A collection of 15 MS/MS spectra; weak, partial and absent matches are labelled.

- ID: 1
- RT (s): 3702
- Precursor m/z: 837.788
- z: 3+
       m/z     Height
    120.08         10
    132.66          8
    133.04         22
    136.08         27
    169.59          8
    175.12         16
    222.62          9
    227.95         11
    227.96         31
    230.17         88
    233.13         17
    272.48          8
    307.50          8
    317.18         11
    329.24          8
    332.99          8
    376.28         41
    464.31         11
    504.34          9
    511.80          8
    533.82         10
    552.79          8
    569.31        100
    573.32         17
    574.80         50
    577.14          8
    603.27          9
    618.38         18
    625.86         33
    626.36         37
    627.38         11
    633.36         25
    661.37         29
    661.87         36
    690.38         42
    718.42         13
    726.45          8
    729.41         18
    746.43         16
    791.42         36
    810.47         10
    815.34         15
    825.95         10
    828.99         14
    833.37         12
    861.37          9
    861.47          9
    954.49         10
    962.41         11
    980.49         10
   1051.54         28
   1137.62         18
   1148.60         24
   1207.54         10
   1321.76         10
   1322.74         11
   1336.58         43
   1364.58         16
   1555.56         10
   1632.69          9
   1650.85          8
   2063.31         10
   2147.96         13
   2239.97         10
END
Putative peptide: [TMT6plex]-K[TMT6plex]YE[Methyl]EDLALTDDQNQK[TMT6plex]
How sure: weak, 45%
Competing matches: [TMT6plex]-K[TMT6plex]YEE[Methyl]DLALTDDQNQK[TMT6plex] [weak, 45%]
Localization is not certain.
Peak assignments under the best match: 376.28 y1; 504.34 y2; 618.38 y3; 746.43 y4; 861.47 y5; 511.80 b4^2; 1137.62 b5; 569.31 b5^2; 625.86 b6^2; 1321.76 b7; 661.37 b7^2; 825.95 b10^2; 729.41 y4-NH3; 136.08 immonium Y; 230.17 tag ion; 626.36 b6^2 isotope; 661.87 b7^2 isotope

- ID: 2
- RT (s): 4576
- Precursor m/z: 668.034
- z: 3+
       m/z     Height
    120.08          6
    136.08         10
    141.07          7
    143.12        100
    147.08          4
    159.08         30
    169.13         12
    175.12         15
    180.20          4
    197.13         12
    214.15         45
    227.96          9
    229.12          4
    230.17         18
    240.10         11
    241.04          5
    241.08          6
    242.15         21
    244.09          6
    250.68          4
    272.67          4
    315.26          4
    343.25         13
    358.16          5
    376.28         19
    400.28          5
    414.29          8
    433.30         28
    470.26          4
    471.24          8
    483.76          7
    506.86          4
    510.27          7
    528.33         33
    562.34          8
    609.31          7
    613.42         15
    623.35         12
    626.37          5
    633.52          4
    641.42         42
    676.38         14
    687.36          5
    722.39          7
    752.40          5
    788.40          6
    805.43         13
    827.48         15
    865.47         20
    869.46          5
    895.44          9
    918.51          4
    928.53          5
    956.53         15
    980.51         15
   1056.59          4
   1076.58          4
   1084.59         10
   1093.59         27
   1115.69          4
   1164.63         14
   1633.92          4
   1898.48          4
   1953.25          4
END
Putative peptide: [TMT6plex]-IANLE[Carbamidomethyl]EQLENEGK[TMT6plex]
How sure: moderate, 75%
Peak assignments: 376.28 y1; 433.30 y2; 562.34 y3; 676.38 y4; 805.43 y5; 918.51 y6; 343.25 b1; 414.29 b2; 528.33 b3; 641.42 b4; 827.48 b5; 956.53 b6; 1084.59 b7; 272.67 y3-H2O^2; 788.40 y5-NH3; 315.26 a1; 613.42 a4; 928.53 a6; 1056.59 a7; 230.17 tag ion

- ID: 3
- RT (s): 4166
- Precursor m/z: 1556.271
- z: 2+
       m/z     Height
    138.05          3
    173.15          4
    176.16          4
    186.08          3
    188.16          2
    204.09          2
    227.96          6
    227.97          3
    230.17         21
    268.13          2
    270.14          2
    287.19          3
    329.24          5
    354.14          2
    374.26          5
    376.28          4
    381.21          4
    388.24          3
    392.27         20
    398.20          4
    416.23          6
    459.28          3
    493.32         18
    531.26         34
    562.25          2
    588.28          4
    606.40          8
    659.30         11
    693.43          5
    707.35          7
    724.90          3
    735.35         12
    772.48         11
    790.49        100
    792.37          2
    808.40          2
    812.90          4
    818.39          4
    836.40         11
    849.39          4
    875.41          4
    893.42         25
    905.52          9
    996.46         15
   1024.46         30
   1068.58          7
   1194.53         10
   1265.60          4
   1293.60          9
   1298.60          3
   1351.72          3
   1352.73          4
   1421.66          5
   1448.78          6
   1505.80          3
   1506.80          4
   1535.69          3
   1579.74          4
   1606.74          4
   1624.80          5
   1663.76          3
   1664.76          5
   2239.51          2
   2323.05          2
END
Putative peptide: none found

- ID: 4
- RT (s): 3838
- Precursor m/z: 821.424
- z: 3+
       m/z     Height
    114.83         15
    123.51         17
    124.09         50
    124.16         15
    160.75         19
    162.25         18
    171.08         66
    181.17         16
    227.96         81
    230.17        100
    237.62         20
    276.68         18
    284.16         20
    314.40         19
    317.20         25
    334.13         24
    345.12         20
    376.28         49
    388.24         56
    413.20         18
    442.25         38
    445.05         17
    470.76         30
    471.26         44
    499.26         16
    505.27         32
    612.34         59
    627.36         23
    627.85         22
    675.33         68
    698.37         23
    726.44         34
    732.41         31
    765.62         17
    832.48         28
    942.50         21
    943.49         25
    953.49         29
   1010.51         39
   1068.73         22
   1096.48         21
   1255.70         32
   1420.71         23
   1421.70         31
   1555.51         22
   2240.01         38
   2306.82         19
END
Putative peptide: [TMT6plex]-M[Oxidation]GAP[Oxidation]GPIGVP[Oxidation]GLEGPAGDIGPP[Oxidation]GR
How sure: very weak, 35%
Peak assignments: 442.25 y4; 499.26 y5; 612.34 y6; 1421.70 y15; 505.27 b3; 675.33 b5; 942.50 b8; 230.17 tag ion

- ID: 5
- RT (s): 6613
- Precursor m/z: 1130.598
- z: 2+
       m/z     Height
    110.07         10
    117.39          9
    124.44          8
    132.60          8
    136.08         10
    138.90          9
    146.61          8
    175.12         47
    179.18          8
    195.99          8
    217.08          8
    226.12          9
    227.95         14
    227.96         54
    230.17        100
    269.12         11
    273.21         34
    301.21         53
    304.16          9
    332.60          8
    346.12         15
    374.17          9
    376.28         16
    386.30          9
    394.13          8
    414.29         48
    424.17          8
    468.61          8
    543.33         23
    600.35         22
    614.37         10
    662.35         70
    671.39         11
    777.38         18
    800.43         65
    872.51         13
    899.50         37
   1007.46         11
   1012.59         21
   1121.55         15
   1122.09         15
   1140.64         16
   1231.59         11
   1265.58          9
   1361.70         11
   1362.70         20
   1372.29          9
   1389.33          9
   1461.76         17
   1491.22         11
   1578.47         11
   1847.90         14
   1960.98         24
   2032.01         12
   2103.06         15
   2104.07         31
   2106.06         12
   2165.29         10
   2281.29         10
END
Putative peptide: [TMT6plex]-ALEAE[Carbamidomethyl]VLQLTEDLASSER
How sure: weak, 40%
Competing matches: [TMT6plex]-ALE[Carbamidomethyl]AEVLQLTEDLASSER [very weak, 35%]
Localization is not certain.
Peak assignments under the best match: 175.12 y1; 304.16 y2; 662.35 y6; 777.38 y7; 1007.46 y9; 1361.70 y12; 301.21 b1; 414.29 b2; 543.33 b3; 614.37 b4; 800.43 b5; 899.50 b6; 1012.59 b7; 1140.64 b8; 374.17 y3-NH3; 273.21 a1; 386.30 a2; 217.08 int. SE; 346.12 int. TED; 230.17 tag ion

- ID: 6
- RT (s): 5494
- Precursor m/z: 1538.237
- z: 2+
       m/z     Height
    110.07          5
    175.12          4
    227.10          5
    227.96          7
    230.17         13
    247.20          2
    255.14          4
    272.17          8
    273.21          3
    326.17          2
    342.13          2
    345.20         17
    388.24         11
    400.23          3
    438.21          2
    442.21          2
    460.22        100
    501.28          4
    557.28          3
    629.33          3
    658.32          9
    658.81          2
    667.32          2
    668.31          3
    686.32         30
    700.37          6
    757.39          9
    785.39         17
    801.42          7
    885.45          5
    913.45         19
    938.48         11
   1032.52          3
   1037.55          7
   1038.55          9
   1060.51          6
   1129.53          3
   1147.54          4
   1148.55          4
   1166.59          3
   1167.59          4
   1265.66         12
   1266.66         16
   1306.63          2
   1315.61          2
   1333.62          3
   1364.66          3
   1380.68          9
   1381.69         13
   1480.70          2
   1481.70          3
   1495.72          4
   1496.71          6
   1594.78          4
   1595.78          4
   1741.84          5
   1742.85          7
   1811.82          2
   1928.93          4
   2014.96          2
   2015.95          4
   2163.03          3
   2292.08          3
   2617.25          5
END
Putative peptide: [TMT6plex]-DDPEVQFSWFVDDVEVHTAQTQPR at M+1
How sure: strong, 90%
Share of listed intensity explained: 90%
Peak assignments: 175.12 y1; 272.17 y2; 400.23 y3; 501.28 y4; 629.33 y5; 700.37 y6; 801.42 y7; 938.48 y8; 1037.55 y9; 1166.59 y10; 1265.66 y11; 1380.68 y12; 1495.72 y13; 1594.78 y14; 1741.84 y15; 2014.96 y17; 345.20 b1; 460.22 b2; 557.28 b3; 686.32 b4; 785.39 b5; 913.45 b6; 1060.51 b7; 1147.54 b8; 1333.62 b9; 1480.70 b10; 255.14 y2-NH3; 442.21 b2-H2O; 668.31 b4-H2O; 1129.53 b8-H2O; 1315.61 b9-H2O; 658.32 a4; 757.39 a5; 885.45 a6; 1032.52 a7; 227.10 int. PE; 326.17 int. PEV; 342.13 int. DPE; 438.21 int. HTAQ; 110.07 immonium H; 230.17 tag ion; 1038.55 y9 isotope; 1148.55 b8 isotope; 1167.59 y10 isotope; 1266.66 y11 isotope; 1381.69 y12 isotope; 1481.70 b10 isotope; 1496.71 y13 isotope; 1595.78 y14 isotope; 1742.85 y15 isotope; 2015.95 y17 isotope

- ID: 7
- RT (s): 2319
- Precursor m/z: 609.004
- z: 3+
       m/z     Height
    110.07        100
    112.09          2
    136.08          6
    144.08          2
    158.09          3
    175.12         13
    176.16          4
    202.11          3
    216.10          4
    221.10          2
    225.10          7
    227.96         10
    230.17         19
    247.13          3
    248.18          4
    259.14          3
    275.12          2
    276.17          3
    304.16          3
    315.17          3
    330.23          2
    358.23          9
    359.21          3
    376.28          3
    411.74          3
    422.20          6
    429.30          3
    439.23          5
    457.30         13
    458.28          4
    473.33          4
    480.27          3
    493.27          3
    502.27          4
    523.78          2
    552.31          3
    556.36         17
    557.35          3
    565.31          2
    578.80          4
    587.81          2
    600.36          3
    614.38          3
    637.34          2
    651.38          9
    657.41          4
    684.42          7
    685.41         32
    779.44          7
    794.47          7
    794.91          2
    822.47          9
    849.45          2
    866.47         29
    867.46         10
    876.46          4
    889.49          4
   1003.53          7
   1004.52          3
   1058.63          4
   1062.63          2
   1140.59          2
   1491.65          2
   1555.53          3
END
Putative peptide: [TMT6plex]-QVVQ[Deamidated]HHSQVIYTR
How sure: moderate, 80%
Competing matches: [TMT6plex]-Q[Deamidated]VVQHHSQVIYTR [very weak, 15%]
Localization is not certain.
Protein's organism: Drosophila melanogaster
Peak assignments under the best match: 175.12 y1; 276.17 y2; 439.23 y3; 552.31 y4; 651.38 y5; 779.44 y6; 866.47 y7; 1003.53 y8; 502.27 y8^2; 1140.59 y9; 358.23 b1; 457.30 b2; 556.36 b3; 685.41 b4; 822.47 b5; 411.74 b5^2; 480.27 b6^2; 523.78 b7^2; 587.81 b8^2; 637.34 b9^2; 158.09 y1-NH3; 259.14 y2-NH3; 422.20 y3-NH3; 849.45 y7-NH3; 493.27 y8-H2O^2; 578.80 b8-H2O^2; 330.23 a1; 429.30 a2; 657.41 a4; 794.47 a5; 216.10 int. SQ; 225.10 int. HS; 247.13 int. HH-CO; 275.12 int. HH; 315.17 int. SQV; 110.07 immonium H; 112.09 immonium R-NH3; 136.08 immonium Y; 230.17 tag ion

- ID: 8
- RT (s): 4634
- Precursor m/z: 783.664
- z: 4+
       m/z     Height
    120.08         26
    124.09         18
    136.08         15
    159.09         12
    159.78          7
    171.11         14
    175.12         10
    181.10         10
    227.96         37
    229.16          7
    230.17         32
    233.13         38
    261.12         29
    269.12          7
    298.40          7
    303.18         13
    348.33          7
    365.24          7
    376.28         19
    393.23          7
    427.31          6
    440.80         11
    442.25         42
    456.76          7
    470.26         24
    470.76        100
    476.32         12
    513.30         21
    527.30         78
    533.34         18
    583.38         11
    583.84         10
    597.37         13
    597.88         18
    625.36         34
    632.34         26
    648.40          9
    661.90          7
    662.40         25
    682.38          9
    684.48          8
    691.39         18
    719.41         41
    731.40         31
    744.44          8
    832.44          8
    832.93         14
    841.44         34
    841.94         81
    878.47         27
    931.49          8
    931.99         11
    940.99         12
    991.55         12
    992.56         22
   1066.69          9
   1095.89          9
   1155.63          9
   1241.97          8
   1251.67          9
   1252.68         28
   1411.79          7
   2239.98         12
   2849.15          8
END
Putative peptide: [TMT6plex]-PK[TMT6plex]PVANQEDEDPTPYLFVSLEQR at M+1
How sure: weak, 60%
Peak assignments: 175.12 y1; 303.18 y2; 632.34 y5; 731.40 y6; 878.47 y7; 991.55 y8; 1251.67 y10; 684.48 b2; 440.80 b4^2; 476.32 b5^2; 533.34 b6^2; 597.37 b7^2; 719.41 b9^2; 841.44 b11^2; 832.44 b11-H2O^2; 832.93 b11-NH3^2; 931.49 b13-H2O^2; 120.08 immonium F; 136.08 immonium Y; 230.17 tag ion; 597.88 b7^2 isotope; 841.94 b11^2 isotope; 931.99 b13-H2O^2 isotope; 992.56 y8 isotope; 1252.68 y10 isotope

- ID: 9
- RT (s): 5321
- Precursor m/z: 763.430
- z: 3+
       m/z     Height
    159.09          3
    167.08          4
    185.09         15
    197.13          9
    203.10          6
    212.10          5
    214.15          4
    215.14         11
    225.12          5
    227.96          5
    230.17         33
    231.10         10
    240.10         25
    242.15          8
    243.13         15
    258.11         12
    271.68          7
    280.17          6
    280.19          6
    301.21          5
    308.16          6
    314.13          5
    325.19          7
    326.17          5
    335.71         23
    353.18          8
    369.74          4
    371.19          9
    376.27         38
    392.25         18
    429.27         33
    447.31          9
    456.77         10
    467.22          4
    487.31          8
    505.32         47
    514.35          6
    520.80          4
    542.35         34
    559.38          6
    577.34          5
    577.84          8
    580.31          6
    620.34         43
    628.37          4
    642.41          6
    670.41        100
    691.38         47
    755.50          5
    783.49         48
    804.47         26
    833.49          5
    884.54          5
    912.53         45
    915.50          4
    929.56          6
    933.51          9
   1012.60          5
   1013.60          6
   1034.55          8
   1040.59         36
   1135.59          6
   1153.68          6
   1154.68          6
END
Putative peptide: [TMT6plex]-AQLQIEQLTTELAN[Deamidated]EK[TMT6plex]
How sure: very strong, 99%
Share of listed intensity explained: 82%; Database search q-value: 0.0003
Peak assignments: 376.27 y1; 505.32 y2; 620.34 y3; 691.38 y4; 804.47 y5; 933.51 y6; 1034.55 y7; 1135.59 y8; 301.21 b1; 429.27 b2; 542.35 b3; 670.41 b4; 783.49 b5; 912.53 b6; 1040.59 b7; 1153.68 b8; 487.31 y2-H2O; 915.50 y6-H2O; 514.35 a3; 642.41 a4; 755.50 a5; 884.54 a6; 1012.60 a7; 185.09 int. TT-H2O; 197.13 int. LT-H2O; 203.10 int. TT; 214.15 int. QL-CO; 215.14 int. LT; 225.12 int. IE-H2O; 231.10 int. TE; 240.10 int. EQ-H2O; 242.15 int. QL; 243.13 int. IE; 258.11 int. EQ; 353.18 int. QIE-H2O; 371.19 int. QIE; 230.17 tag ion; 1013.60 a7 isotope; 1154.68 b8 isotope

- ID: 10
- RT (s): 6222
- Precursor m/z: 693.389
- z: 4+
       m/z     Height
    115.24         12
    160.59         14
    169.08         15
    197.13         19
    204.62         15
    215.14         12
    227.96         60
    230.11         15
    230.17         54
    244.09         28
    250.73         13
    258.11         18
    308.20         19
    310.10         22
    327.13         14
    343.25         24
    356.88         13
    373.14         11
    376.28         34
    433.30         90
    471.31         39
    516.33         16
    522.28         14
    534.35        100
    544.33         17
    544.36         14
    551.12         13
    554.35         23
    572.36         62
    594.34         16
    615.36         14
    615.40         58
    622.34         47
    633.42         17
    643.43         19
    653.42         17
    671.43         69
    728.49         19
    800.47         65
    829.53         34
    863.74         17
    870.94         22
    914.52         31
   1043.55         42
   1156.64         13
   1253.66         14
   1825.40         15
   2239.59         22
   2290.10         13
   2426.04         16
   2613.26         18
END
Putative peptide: not identified

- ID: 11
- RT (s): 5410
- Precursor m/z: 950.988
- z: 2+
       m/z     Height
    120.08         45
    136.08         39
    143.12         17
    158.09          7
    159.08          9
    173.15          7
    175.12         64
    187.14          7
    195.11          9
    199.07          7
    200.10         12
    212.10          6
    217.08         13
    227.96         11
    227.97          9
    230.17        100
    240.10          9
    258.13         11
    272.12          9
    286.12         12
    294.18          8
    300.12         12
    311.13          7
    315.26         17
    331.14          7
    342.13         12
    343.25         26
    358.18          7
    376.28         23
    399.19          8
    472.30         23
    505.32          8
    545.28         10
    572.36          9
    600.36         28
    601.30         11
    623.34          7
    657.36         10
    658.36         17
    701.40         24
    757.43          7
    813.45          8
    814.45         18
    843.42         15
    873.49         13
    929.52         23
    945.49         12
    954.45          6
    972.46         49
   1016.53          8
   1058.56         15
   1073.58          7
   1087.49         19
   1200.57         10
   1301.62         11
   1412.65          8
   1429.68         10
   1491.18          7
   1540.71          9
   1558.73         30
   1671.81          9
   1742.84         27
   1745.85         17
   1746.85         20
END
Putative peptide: [TMT6plex]-LEQTLDELED[Dehydrated]SLER
How sure: weak, 45%
Competing matches: [TMT6plex]-LEQTLDELEDSLE[Dehydrated]R [very weak, 20%]; [TMT6plex]-LEQTLDELEDS[Dehydrated]LER [very weak, 20%]
Localization is not certain.
Peak assignments under the best match: 175.12 y1; 601.30 y5; 843.42 y7; 972.46 y8; 1087.49 y9; 1200.57 y10; 1301.62 y11; 1429.68 y12; 1558.73 y13; 343.25 b1; 472.30 b2; 600.36 b3; 701.40 b4; 929.52 b6; 1058.56 b7; 158.09 y1-NH3; 954.45 y8-H2O; 1412.65 y12-NH3; 1540.71 y13-H2O; 315.26 a1; 572.36 a3; 230.17 tag ion

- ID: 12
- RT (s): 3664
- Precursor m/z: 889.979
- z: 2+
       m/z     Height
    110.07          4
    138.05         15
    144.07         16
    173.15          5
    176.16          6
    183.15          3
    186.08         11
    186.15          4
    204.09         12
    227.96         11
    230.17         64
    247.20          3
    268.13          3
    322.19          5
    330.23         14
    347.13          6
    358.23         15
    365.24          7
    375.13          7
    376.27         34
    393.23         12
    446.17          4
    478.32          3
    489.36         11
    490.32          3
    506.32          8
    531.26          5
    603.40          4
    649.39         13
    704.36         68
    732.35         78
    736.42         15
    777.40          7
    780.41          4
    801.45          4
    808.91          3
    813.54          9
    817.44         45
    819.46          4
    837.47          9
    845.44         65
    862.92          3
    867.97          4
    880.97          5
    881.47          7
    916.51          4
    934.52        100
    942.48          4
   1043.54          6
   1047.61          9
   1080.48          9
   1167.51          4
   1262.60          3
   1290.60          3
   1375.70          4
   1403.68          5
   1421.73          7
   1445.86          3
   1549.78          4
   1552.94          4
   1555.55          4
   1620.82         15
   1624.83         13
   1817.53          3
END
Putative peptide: [TMT6plex]-QGN[Ammonia-loss]GYIPTSC[Carbamidomethyl]LK[TMT6plex]
How sure: moderate, 70%
Peak assignments: 376.27 y1; 489.36 y2; 649.39 y3; 736.42 y4; 837.47 y5; 934.52 y6; 1047.61 y7; 1421.73 y11; 358.23 b1; 732.35 b5; 845.44 b6; 942.48 b7; 1043.54 b8; 1290.60 b10; 1403.68 b11; 819.46 y5-H2O; 916.51 y6-H2O; 330.23 a1; 704.36 a5; 817.44 a6; 1262.60 a10; 1375.70 a11; 880.97 p-H2O^2; 881.47 p-NH3^2; 375.13 int. GN[Ammonia-loss]GY; 446.17 int. PTSC[Carbamidomethyl]; 230.17 tag ion

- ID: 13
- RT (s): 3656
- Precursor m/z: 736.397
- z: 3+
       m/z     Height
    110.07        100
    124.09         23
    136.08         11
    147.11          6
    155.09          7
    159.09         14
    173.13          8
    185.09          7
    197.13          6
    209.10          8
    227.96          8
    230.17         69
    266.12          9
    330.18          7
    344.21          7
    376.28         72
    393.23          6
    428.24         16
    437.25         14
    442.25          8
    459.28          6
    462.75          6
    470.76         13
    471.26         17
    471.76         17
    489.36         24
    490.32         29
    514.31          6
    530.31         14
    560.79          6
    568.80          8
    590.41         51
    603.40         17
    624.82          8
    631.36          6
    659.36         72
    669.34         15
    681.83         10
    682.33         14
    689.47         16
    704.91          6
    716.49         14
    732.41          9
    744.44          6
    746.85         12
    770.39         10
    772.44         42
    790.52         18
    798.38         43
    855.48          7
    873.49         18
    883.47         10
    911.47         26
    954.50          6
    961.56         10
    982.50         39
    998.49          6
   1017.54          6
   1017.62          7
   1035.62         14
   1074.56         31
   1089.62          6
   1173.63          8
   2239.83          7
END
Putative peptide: [TMT6plex]-NLN[Ammonia-loss]DEIAHQDELINK[TMT6plex]
How sure: moderate, 70%
Peak assignments: 376.28 y1; 490.32 y2; 603.40 y3; 716.49 y4; 344.21 b1; 669.34 b4; 798.38 b5; 911.47 b6; 982.50 b7; 681.83 b10^2; 770.39 a5; 883.47 a6; 954.50 a7; 110.07 immonium H; 230.17 tag ion; 682.33 b10^2 isotope

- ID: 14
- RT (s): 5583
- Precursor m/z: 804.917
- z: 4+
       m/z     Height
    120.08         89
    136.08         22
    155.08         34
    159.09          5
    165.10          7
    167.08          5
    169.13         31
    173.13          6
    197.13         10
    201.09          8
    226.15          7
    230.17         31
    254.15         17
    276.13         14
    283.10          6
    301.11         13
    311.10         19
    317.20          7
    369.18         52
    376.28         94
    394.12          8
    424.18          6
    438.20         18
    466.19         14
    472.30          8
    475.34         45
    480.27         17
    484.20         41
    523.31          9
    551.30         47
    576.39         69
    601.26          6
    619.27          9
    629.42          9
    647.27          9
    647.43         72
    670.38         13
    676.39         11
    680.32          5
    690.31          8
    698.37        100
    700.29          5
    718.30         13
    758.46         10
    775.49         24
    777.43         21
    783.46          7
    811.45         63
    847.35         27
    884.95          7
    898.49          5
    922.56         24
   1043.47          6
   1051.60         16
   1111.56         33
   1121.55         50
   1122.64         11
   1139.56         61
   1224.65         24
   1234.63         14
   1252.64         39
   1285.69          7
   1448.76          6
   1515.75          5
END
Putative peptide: [TMT6plex]-SYAFLSN[Ammonia-loss]GSLPVPGVDDYAEFQATVK[TMT6plex]
How sure: moderate, 70%
Peak assignments: 376.28 y1; 475.34 y2; 576.39 y3; 647.43 y4; 775.49 y5; 922.56 y6; 1051.60 y7; 1122.64 y8; 1285.69 y9; 1515.75 y11; 884.95 y14^2; 317.20 b1; 480.27 b2; 551.30 b3; 698.37 b4; 811.45 b5; 898.49 b6; 1139.56 b9; 1252.64 b10; 1448.76 b12; 629.42 y4-H2O; 758.46 y5-NH3; 1121.55 b9-H2O; 1234.63 b10-H2O; 523.31 a3; 670.38 a4; 783.46 a5; 1111.56 a9; 1224.65 a10; 155.08 int. PG; 169.13 int. PV-CO; 197.13 int. PV; 201.09 int. AE; 254.15 int. VPG; 276.13 int. FQ; 369.18 int. PGVD; 394.12 int. DDY; 484.20 int. PGVDD; 647.27 int. PGVDDY; 120.08 immonium F; 136.08 immonium Y; 230.17 tag ion

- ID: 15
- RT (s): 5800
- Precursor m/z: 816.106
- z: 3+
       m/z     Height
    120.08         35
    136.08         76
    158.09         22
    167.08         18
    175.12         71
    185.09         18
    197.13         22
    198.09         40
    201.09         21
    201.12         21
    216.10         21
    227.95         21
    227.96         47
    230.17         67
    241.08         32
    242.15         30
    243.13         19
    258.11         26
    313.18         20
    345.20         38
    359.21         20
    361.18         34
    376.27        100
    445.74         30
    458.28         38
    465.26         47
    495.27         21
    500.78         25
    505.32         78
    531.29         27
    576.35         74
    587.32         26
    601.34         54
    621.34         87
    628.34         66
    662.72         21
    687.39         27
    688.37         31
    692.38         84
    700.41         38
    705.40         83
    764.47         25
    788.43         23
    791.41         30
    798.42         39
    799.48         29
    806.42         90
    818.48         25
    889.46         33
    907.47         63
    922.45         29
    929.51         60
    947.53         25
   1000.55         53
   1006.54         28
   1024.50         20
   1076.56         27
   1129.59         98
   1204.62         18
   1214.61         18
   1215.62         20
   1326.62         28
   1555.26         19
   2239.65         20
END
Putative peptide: no peptide assigned

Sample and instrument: Sample species: Drosophila melanogaster. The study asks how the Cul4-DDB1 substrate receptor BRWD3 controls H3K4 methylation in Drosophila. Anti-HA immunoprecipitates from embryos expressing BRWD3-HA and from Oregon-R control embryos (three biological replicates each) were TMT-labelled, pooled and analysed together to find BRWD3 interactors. Sample details: material: embryos; time: 18-24 h after egg laying; extract: anti-HA immunoprecipitation; mixed conditions: BRWD3-HA IP and Oregon-R control IP, 3 replicates each. Enzyme: trypsin. Setup: Orbitrap Fusion, HCD.